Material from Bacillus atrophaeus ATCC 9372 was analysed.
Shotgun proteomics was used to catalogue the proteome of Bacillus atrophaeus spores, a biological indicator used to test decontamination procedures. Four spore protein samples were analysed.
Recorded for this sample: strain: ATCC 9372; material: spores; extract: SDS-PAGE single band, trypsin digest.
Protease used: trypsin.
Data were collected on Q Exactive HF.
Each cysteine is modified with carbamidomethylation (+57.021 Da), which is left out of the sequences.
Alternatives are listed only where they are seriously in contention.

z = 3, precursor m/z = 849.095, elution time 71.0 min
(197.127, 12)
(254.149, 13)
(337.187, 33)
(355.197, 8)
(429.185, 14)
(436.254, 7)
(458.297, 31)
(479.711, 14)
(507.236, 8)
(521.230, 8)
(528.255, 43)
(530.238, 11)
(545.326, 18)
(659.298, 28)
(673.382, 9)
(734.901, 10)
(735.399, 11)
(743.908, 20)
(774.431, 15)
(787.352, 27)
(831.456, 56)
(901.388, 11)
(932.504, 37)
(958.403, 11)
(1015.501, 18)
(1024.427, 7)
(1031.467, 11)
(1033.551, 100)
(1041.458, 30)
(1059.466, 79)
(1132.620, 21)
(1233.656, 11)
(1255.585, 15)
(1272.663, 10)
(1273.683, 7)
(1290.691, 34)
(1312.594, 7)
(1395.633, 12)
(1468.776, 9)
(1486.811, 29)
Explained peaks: 197.13 = internal-PV, 254.15 = internal-PVG, 355.20 = internal-GTPV, 429.19 = b4+, 458.30 = y4+, 479.71 = b9++, 521.23 = b10-H2O++, 528.26 = b5+, 530.24 = b10++, 545.33 = y5+, 659.30 = b6+, 673.38 = y6+, 734.90 = y15-H2O++, 735.40 = y15-NH3++, 743.91 = y15++, 774.43 = y7+, 787.35 = b7+, 831.46 = y8+, 901.39 = b8+, 932.50 = y9+, 958.40 = b9+, 1031.47 = a10+, 1033.55 = y10+, 1041.46 = b10-H2O+, 1059.47 = b10+, 1132.62 = y11+, 1233.66 = y12+, 1255.59 = b12+, 1272.66 = y13-H2O+, 1290.69 = y13+, 1312.59 = b13+, 1395.63 = b14-H2O+, 1468.78 = y15-H2O+, 1486.81 = y15+
Best match: HGYAVMQNGTPVGTVTTGTQSPTLK [firm]
PTMs: none
Cleavages seen: 17 of 24
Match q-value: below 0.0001
Source protein: Aminomethyltransferase (gcvT, A0ABN3ZFM5)
Precursor neutral mass: 2544.263 Da
Order not fixed by the main ion series: H1-A4, P11-V12, P22-K25